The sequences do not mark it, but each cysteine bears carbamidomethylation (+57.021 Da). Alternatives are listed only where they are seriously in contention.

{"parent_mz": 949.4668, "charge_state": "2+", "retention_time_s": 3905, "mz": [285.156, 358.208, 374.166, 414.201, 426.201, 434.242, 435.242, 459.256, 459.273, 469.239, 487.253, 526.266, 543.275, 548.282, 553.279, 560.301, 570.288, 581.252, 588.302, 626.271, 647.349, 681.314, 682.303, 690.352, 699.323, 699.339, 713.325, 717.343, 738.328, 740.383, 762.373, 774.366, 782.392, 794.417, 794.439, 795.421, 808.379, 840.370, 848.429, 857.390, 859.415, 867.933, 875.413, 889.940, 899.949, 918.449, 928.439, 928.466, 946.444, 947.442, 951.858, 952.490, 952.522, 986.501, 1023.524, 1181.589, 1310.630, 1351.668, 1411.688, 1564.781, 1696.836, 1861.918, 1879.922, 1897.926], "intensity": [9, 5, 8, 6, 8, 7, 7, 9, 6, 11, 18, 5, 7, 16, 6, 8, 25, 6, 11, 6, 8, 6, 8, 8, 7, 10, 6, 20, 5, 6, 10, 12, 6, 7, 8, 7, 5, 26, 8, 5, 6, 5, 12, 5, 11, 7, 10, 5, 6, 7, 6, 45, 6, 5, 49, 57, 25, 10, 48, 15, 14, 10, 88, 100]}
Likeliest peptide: TTNGLTEGTAGTFVNTWK (confidence 0.99)
Modified residues: none | Molecular formula: C83H128N22O29 | Share of listed intensity explained: 63% | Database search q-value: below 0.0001 | Stretches of unproven order: N3-G4, G11-T12, T16-K18
What each peak is: 285.16 [int. NGL], 374.17 [b4], 434.24 [y3], 459.26 [a5], 469.24 [b5-H2O], 487.25 [b5], 548.28 [y4], 560.30 [a6], 570.29 [b6-H2O], 588.30 [b6], 647.35 [y5], 699.32 [b7-H2O], 717.34 [b7], 774.37 [b8], 782.39 [y15-H2O^2+], 794.42 [y6], 848.43 [y16^2+], 857.39 [b9-H2O], 875.41 [b9], 889.94 [y17-H2O^2+], 918.45 [a10], 928.44 [b10-H2O], 946.44 [b10], 952.49 [y8], 1023.52 [y9], 1181.59 [y11], 1310.63 [y12], 1411.69 [y13], 1564.78 [y15-NH3], 1897.93 [p]

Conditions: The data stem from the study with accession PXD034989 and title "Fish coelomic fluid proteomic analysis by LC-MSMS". Proteolysis was carried out with trypsin. MS used: timsTOF Pro.